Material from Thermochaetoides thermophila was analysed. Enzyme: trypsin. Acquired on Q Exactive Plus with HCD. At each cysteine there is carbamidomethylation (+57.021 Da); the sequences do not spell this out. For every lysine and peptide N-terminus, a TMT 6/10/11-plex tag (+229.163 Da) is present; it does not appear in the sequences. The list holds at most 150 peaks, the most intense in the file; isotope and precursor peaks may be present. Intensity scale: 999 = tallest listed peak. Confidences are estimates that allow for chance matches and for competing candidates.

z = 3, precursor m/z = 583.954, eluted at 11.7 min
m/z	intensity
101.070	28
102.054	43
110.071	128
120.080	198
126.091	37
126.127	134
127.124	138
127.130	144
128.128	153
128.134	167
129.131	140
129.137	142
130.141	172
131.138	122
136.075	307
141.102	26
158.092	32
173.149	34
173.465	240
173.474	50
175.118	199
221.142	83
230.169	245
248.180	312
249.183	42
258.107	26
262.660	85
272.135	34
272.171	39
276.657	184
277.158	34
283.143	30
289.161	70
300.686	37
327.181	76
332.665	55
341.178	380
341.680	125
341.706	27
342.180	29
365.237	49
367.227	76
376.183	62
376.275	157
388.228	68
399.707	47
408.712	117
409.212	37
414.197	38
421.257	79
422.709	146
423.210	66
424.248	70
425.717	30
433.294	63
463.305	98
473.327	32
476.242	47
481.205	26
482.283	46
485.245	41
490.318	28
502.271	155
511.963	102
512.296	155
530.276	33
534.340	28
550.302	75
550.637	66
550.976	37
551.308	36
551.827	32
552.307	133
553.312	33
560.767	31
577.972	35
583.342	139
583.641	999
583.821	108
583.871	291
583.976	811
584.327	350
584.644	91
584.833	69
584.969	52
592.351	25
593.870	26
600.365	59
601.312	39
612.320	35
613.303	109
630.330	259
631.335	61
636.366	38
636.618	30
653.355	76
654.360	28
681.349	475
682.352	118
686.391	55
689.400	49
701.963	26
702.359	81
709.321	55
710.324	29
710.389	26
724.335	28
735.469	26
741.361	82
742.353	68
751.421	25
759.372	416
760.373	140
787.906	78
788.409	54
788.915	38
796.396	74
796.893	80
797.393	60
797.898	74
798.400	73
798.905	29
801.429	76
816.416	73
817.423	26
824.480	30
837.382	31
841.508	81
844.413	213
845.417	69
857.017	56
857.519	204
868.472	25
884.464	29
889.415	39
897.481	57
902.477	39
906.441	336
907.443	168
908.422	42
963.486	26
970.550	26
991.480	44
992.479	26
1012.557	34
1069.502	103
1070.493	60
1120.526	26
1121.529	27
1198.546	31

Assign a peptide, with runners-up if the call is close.
1. HGQEYFEQNVNR, 99%

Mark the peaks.
imm(Q) at 101.070; imm(E) at 102.054; imm(H) at 110.071; imm(F) at 120.080; reporter at 126.127; reporter at 127.124; reporter at 127.130; reporter at 128.128; reporter at 128.134; reporter at 129.131; reporter at 129.137; reporter at 130.141; reporter at 131.138; imm(Y) at 136.075; y1-NH3 at 158.092; y1 at 175.118; whole tag at 230.169; internal-QE at 258.107; y2-NH3 at 272.135; b3++ at 276.657; b3++ iso1 at 277.158; y2 at 289.161; b4-NH3++ at 332.665; b4++ at 341.178; b4++ iso1 at 341.680; b4++ iso2 at 342.180; b1 at 367.227; y3 at 388.228; b5-NH3++ at 414.197; b5++ at 422.709; b5++ iso1 at 423.210; b2 at 424.248; y4-NH3 at 485.245; y4 at 502.271; b3 at 552.307; b3 iso1 at 553.312; b7++ at 560.767; y5-NH3 at 613.303; y5 at 630.330; y5 iso1 at 631.335; a4 at 653.355; a4 iso1 at 654.360; b4 at 681.349; b4 iso1 at 682.352; y6-H2O at 741.361; y6 at 759.372; y6 iso1 at 760.373; a5 at 816.416; a5 iso1 at 817.423; b5 at 844.413; b5 iso1 at 845.417; y7-NH3 at 889.415; y7 at 906.441; y7 iso1 at 907.443; a6 at 963.486; b6 at 991.480; b6 iso1 at 992.479; y8 at 1069.502; b7 at 1120.526; b7 iso1 at 1121.529; y9 at 1198.546

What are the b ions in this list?
b1, b2, b3, b4, b5, b6 and b7.